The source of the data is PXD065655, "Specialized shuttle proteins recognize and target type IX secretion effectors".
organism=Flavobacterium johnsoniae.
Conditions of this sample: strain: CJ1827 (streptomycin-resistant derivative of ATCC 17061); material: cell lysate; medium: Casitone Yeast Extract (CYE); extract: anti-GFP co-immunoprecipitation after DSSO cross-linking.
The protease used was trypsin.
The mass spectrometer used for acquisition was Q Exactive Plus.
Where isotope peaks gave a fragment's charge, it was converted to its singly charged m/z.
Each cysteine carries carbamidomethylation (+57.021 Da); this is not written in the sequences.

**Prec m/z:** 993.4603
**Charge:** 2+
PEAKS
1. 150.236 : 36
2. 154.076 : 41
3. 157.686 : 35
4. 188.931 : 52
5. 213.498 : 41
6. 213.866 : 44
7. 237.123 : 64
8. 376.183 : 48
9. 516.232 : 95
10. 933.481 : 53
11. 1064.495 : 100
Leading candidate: TYQETADLMTTQQVDNK (prob. 60%)
Observed mass: 1984.906 Da
Peak annotations: a2 at 237.123 | y3 at 376.183 | y8 at 933.481 | y9 at 1064.495